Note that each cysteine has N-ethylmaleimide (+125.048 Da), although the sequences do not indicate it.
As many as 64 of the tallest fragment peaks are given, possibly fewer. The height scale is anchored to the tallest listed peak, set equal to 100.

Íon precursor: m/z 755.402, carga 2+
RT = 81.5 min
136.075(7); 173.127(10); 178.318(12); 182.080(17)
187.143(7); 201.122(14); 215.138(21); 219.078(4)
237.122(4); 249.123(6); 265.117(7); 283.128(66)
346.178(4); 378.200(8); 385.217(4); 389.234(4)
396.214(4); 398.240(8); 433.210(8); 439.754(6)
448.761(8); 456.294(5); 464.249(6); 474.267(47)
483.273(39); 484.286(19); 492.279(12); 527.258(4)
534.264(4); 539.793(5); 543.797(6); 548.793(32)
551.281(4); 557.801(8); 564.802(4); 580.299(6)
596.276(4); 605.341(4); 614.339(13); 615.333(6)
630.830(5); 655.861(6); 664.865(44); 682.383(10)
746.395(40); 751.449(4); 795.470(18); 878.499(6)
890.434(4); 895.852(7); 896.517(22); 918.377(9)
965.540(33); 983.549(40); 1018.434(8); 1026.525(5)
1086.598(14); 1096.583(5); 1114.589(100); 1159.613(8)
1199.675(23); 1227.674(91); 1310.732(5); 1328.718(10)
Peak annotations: y1 +Y at 182.080, y2 +T at 283.128, y3 +L at 396.214, y4 +M at 527.258, y9 at 1026.525, b3 +LRD at 385.217, b4 +V at 484.286, b6 +PT at 682.383, b7 +L at 795.470, b7 2+ at 398.240, b8 +T at 896.517, b8 2+ at 448.761, b9 +S at 983.549, b9 2+ at 492.279, b10 +M at 1114.589, b10 2+ at 557.801, b11 +L at 1227.674, b11 2+ at 614.339, b12 +T at 1328.718, b12 2+ at 664.865, y2-H2O at 265.117, y3-H2O at 378.200, y5-H2O at 596.276, b7-H2O 2+ at 389.234, b8-H2O at 878.499, b8-H2O 2+ at 439.754, b9-H2O at 965.540, b9-H2O 2+ at 483.273, b10-H2O at 1096.583, b10-H2O 2+ at 548.793, b11-H2O 2+ at 605.341, b12-H2O 2+ at 655.861, a4 at 456.294, a10 at 1086.598, a11 at 1199.675, p-H2O 2+ at 746.395, internal TL-CO at 187.143, internal TL at 215.138, internal SM at 219.078, internal MLT at 346.178, internal LTSM at 433.210, immonium Y at 136.075
Peptide call: LRDVPTLTSMLTY (prob. 99%)
Calculated monoisotopic mass: 1508.7909 Da
Share of listed intensity explained: 81%
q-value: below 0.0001
Neutral mass: 1508.789 Da
Termini: one end was not made by the enzyme

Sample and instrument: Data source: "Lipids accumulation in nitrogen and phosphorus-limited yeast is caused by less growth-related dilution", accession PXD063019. Species listed for the study: Yarrowia lipolytica and Rhodotorula toruloides. Sample conditions: strain: IFO0880; material: cells; method: label-free data-dependent acquisition, Orbitrap Fusion Lumos. Cleavage enzyme: trypsin. Peptide fragmentation: HCD.